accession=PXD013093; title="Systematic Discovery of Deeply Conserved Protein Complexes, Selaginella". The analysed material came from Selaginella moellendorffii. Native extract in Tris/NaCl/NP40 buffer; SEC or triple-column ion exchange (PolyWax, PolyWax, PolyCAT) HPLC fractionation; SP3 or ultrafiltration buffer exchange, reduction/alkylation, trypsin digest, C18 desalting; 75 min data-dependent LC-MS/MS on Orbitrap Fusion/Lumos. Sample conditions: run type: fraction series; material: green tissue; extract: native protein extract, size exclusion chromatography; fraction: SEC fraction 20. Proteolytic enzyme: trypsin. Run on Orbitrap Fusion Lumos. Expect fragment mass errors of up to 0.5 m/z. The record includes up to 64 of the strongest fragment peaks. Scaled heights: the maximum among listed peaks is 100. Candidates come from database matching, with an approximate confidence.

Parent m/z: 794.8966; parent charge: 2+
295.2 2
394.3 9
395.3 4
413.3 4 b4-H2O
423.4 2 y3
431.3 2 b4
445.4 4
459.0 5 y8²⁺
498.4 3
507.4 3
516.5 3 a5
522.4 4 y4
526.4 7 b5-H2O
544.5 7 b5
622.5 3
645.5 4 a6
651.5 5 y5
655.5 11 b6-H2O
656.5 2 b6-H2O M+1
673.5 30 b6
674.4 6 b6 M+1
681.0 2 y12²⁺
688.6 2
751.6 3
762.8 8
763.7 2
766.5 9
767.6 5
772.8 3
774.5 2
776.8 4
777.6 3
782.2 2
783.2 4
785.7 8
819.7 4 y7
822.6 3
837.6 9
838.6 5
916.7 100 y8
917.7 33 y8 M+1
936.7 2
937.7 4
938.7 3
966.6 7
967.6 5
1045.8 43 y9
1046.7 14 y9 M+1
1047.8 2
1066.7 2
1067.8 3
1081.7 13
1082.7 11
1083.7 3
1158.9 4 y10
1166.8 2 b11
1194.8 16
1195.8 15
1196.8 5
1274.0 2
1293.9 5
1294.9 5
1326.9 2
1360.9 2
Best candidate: EVSDIEPPAEVTFR (0.99)
Mods: none
Elemental formula: C70H109N17O25
Calculated monoisotopic mass: 1587.7781 Da
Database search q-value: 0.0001
Order not fixed by the main ion series: E1-V2, S3-D4, P8-A9, T12-R14